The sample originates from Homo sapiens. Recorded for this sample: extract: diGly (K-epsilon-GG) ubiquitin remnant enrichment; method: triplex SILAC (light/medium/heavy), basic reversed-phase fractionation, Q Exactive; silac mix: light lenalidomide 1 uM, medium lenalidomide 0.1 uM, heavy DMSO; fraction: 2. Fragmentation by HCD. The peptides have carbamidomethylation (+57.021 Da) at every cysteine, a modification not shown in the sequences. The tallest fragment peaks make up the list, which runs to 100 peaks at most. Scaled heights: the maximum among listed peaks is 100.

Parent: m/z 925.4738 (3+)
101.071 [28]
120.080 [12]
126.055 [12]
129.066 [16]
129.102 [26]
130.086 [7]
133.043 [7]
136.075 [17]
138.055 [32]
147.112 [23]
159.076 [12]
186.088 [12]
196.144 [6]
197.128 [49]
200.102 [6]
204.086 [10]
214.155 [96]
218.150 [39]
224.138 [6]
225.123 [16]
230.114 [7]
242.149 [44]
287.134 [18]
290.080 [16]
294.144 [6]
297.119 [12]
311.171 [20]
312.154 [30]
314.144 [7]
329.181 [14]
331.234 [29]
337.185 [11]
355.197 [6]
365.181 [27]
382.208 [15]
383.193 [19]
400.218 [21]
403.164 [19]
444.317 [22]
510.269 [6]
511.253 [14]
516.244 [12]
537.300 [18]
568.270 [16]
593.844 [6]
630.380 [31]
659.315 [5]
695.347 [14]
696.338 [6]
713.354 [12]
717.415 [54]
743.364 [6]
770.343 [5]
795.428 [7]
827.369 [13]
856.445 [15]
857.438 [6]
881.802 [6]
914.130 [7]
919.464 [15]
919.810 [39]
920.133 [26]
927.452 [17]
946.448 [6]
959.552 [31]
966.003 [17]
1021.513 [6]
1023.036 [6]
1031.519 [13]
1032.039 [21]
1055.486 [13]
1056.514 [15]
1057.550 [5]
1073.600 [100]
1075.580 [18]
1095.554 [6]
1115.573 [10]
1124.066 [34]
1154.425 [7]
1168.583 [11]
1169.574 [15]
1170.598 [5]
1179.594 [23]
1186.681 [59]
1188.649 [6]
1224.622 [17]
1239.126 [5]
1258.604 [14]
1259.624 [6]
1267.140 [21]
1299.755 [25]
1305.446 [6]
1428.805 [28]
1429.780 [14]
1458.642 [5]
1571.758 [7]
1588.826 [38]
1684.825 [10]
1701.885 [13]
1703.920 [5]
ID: QLSAQGQMTQLCELINKSGELLAKN
Match probability: 90%
PTMs: only the fixed ones
Backbone bonds with an ion: 13 of 24
Protein's organism: Homo sapiens
Precursor neutral mass: 2773.400 Da
Fragment matches:
a1	101.071
immonium C(cam)	133.043
int SA	159.076
int QG	186.088
int AQ	200.102
a2	214.155
b2-H2O	224.138
b2-NH3	225.123
int TQ	230.114
b2	242.149
int SAQ	287.134
int CE	290.080
b3-H2O	311.171
b3-NH3	312.154
int QGQ	314.144
b3	329.181
b4-H2O	382.208
b4-NH3	383.193
b4	400.218
int LCE	403.164
b5-H2O	510.269
b5-NH3	511.253
int LCEL	516.244
y10++	537.300
b6-NH3	568.270
y11++	593.844
b7-H2O	695.347
b7-NH3	696.338
b7	713.354
b8-NH3	827.369
parent-H2O+++	919.464
parent-NH3+++	919.810
b9-H2O	927.452
y9	959.552
y17++	966.003
y18-NH3++	1023.036
y18++	1031.519
b10-H2O	1055.486
y10	1073.600
y19++	1095.554
y20-NH3++	1115.573
y20++	1124.066
b11-H2O	1168.583
b11-NH3	1169.574
y21-NH3++	1179.594
y11	1186.681
y23-NH3++	1258.604
y23++	1267.140
y12	1299.755
y13	1428.805
b13-NH3	1458.642
y14	1588.826
b15-NH3	1684.825